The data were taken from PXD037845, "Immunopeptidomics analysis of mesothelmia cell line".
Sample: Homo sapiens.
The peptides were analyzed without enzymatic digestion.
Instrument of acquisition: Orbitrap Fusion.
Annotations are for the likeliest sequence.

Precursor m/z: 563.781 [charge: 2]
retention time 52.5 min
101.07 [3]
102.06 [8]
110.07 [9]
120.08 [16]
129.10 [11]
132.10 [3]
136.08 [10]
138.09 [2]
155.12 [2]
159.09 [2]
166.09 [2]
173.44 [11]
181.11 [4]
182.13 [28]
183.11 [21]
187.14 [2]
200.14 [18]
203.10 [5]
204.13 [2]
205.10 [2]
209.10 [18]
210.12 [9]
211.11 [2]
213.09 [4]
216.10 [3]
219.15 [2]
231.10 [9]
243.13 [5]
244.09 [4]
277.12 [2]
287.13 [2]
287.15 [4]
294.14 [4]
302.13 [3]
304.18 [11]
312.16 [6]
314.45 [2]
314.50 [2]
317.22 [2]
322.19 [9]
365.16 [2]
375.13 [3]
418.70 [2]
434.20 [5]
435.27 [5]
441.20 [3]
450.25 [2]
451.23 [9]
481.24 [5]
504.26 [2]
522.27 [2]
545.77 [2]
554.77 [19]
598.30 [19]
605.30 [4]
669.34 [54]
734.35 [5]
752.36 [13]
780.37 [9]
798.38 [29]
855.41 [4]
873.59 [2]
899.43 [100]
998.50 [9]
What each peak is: y1 +F (166.09); y3 +RE (451.23); y4 +F (598.30); y5 +A (669.34); y6 +E (798.38); y7 +T (899.43); y8 +V (998.50); b8^2+ (481.24); y2-H2O (277.12); y3-NH3 (434.20); y6-H2O (780.37); b2-H2O (210.12); b2-NH3 (211.11); b3-NH3 (312.16); b4-NH3 (441.20); a1 (101.07); a2 (200.14); prec-H2O^2+ (554.77); internal TE-CO (203.10); internal TE-H2O (213.09); internal TE (231.10); internal TEA (302.13); internal FR (304.18); internal EAFR (504.26); imm(E) (102.06); imm(F) (120.08)
Peptide call: QVTEAFREF
Match confidence: 99%
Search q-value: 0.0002 | Source protein: Inositol-trisphosphate 3-kinase B (ITPKB, P27987) | Species: Homo sapiens